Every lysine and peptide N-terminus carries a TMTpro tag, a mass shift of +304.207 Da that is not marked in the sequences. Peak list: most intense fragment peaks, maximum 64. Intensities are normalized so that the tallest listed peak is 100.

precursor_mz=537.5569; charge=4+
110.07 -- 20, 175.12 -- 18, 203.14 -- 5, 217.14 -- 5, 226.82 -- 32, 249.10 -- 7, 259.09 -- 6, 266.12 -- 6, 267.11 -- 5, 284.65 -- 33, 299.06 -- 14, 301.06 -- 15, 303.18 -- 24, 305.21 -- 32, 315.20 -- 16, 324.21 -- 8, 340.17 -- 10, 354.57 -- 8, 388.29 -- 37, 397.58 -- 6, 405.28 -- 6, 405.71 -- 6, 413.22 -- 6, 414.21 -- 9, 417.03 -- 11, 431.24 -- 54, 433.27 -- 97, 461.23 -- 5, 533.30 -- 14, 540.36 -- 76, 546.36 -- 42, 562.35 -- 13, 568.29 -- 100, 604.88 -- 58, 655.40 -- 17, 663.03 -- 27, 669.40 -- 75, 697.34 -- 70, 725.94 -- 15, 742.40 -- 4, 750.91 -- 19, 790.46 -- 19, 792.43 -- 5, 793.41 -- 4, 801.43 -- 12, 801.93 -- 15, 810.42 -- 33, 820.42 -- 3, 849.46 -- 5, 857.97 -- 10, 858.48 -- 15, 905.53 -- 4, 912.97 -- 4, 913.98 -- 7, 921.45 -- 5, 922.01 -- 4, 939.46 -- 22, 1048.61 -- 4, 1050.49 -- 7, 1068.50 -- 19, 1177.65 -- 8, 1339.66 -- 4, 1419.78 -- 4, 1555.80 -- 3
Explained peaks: H immonium 110.07, y1 175.12, internal EH-18 249.10, internal EE 259.09, internal HQ 266.12, internal EH 267.11, y4(2+) 284.65, y2 303.18, tag ion 305.21, y5-18(2+) 340.17, a1 405.28, y6(2+) 405.71, y3-18 413.22, y3-17 414.21, y3 431.24, b1 433.27, y7-18(2+) 461.23, p-17(4+) 533.30, b4(2+) 540.36, b2 546.36, internal KE 562.35, y4 568.29, b5(2+) 604.88, b6(2+) 669.40, y5 697.34, b7(2+) 725.94, y9(2+) 750.91, b8(2+) 790.46, y10(2+) 801.43, y10(2+) 13C 801.93, y6 810.42, y11-17(2+) 849.46, y11(2+) 857.97, y11(2+) 13C 858.48, y7-18 921.45, y7 939.46, y8-18 1050.49, y8 1068.50
Best match: QLTKEEIEHQQR
ID confidence: 99%
Calculated monoisotopic mass: 2146.1992 Da | Mass error: -0.3 ppm | Cleavages seen: 11 of 11 | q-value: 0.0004 | Source protein: Flagellar motor protein MotB (motB, Q6MIX5) | Residues: 246-257 | Precursor neutral mass: 2146.198 Da | Order taken from the database: none

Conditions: The sample was obtained from Bdellovibrio bacteriovorus HD100. Sample details: strain: HD100 and K-12 MG1655; material: cell pellet; genotype: wild type; medium: Ca/HEPES buffer. The digestion used trypsin. The measurements were made on Orbitrap Fusion Lumos.